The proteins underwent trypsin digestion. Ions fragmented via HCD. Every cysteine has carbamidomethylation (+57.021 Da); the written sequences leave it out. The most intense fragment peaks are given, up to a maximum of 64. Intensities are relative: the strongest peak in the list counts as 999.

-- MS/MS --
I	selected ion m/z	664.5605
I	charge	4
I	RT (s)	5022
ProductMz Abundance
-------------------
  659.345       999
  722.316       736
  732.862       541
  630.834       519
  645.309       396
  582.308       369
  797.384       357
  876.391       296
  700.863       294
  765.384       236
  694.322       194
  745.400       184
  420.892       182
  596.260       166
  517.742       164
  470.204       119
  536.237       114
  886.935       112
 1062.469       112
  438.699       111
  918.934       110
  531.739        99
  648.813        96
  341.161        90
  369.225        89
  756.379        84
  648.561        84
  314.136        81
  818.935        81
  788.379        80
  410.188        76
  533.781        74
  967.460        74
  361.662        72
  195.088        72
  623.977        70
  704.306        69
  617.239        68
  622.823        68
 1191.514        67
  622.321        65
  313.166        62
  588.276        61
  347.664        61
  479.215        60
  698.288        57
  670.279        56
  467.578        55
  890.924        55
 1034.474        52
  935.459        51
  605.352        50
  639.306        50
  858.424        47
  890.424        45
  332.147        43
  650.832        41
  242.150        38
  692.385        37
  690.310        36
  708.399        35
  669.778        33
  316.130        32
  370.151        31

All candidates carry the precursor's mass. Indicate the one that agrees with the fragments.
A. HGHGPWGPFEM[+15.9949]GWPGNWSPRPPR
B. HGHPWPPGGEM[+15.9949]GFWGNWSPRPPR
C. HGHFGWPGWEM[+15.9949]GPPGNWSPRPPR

(C)
Count of matched b and y ions: 5 for A, 4 for B and 27 for C.

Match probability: 99%
Annotation:
- 195.088: b2
- 314.136: b3-H2O
- 316.130: internal WE
- 332.147: b3
- 341.161: internal GWP
- 361.662: b6²⁺
- 369.225: y3
- 410.188: b7²⁺
- 420.892: y11³⁺
- 438.699: b8²⁺
- 470.204: internal PGWE
- 479.215: b4
- 531.739: b9²⁺
- 533.781: y9²⁺
- 536.237: b5
- 582.308: y10²⁺
- 596.260: b10²⁺
- 605.352: y5-NH3
- 617.239: internal PGWEM[+15.9949]
- 622.321: y11-NH3²⁺
- 622.823: y11-NH3²⁺ isotope
- 630.834: y11²⁺
- 645.309: y17³⁺
- 648.561: parent-CH4SO⁴⁺
- 648.813: parent-CH4SO⁴⁺ isotope
- 650.832: y12-NH3²⁺
- 659.345: y12²⁺
- 669.778: b11²⁺
- 692.385: y6-NH3
- 694.322: a6
- 698.288: b12²⁺
- 700.863: y13-CH4SO²⁺
- 704.306: b6-H2O
- 722.316: b6
- 732.862: y13²⁺
- 765.384: y14-CH4SO²⁺
- 788.379: y14-H2O²⁺
- 797.384: y14²⁺
- 858.424: y15-CH4SO²⁺
- 876.391: b8
- 886.935: y16-CH4SO²⁺
- 890.424: y15²⁺
- 890.924: y15²⁺ isotope
- 918.934: y16²⁺
- 935.459: y17-CH4SO²⁺
- 967.460: y17²⁺
- 1034.474: a9
- 1062.469: b9
- 1191.514: b10